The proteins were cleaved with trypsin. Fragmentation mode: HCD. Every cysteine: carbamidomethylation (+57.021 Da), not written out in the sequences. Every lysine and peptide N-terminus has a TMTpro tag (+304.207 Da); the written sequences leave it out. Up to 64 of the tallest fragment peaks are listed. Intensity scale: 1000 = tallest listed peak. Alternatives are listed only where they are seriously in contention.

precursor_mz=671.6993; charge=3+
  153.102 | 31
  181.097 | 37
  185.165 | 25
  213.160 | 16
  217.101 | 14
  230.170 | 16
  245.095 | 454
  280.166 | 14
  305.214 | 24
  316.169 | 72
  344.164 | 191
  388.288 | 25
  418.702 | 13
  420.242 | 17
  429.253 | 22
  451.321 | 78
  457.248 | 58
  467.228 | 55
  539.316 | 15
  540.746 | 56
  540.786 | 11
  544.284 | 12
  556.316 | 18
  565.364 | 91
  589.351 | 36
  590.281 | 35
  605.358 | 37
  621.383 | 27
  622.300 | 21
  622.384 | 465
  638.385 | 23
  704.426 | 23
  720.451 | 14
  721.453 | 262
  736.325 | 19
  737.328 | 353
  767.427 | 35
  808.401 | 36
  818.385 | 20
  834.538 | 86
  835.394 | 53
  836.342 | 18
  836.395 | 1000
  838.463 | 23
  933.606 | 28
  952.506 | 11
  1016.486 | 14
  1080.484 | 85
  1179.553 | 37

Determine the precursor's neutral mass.
In daltons, 2012.076, from (m/z − 1.00728) × 3.

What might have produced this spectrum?
DSDDVPM[Oxidation]VLVGNK
Reliability: high, 99%
Other contenders: none

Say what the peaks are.
185.165 = internal-VL-CO, 213.160 = internal-VL, 217.101 = internal-PM[Oxidation]-CO, 245.095 = internal-PM[Oxidation], 305.214 = cleaved tag, 344.164 = internal-VPM[Oxidation], 420.242 = b(1)+, 451.321 = y(1)+, 457.248 = internal-PM[Oxidation]VL, 556.316 = internal-PM[Oxidation]VLV, 565.364 = y(2)+, 589.351 = y(8)++, 605.358 = y(3)-NH3+, 622.300 = b(3)+, 622.384 = y(3)+, 704.426 = y(4)-NH3+, 721.453 = y(4)+, 737.328 = b(4)+, 808.401 = a(5)+, 818.385 = b(5)-H2O+, 834.538 = y(5)+, 836.395 = b(5)+, 933.606 = y(6)+, 1016.486 = b(7)-CH4SO+, 1080.484 = b(7)+, 1179.553 = b(8)+

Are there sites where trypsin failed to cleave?
The peptide contains none.

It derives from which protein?
GTPase HRas (Hras, Q61411), residues 105 to 117; number of other genes with the same peptide: 2.

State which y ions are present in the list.
y1, y2, y3, y4, y5, y6 and y8.